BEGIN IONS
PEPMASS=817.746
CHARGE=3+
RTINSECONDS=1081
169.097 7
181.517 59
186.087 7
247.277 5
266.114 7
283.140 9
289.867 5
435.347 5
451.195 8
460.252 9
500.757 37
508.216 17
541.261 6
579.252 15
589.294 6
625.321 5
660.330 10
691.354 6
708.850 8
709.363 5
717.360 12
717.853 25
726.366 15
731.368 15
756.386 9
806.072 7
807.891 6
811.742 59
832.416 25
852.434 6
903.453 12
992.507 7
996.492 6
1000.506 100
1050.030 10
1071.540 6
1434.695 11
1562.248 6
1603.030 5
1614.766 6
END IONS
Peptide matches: {"QGPANGALKPSGSTNAPATAAEANQK": "confident"}
Elemental formula: C101H167N33O38; Intensity explained: 77%; Backbone bonds with an ion: 13 of 25; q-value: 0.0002; Protein's organism: Chlamydomonas reinhardtii; Residues the ladder does not order: Q1-G2, A4-N5, G6-L8, P10-N15, A23-K26
Explained peaks: 169.097 -> internal PA; 186.087 -> b2; 266.114 -> b3-NH3; 283.140 -> b3; 451.195 -> b5-NH3; 460.252 -> y4; 500.757 -> y10^2; 508.216 -> b6-NH3; 541.261 -> internal PATAAE; 579.252 -> b7-NH3; 589.294 -> y5; 660.330 -> y6; 691.354 -> b8-H2O; 709.363 -> b8; 717.360 -> b16-H2O^2; 717.853 -> b16-NH3^2; 726.366 -> b16^2; 731.368 -> y7; 807.891 -> y17^2; 811.742 -> precursor-H2O^3; 832.416 -> y8; 903.453 -> y9; 992.507 -> y21^2; 996.492 -> b22^2; 1000.506 -> y10; 1071.540 -> y11; 1434.695 -> b16-NH3; 1614.766 -> y17

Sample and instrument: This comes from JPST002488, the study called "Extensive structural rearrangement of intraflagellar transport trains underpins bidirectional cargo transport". Organism: Chlamydomonas reinhardtii. The sample: strain: CC-4422 (dhc1b-3, mt+); genotype: dhc1b-3 temperature-sensitive dynein-2 heavy chain mutant; material: cilia; treatment: 34 °C for 10 hours, in situ DSSO cross-linking; medium: Tris-acetate-phosphate (TAP); extract: DSSO cross-linked peptides, size exclusion chromatography fraction; fraction: SEC C4. Enzymatic digestion was performed using trypsin. These spectra were measured on Orbitrap Eclipse.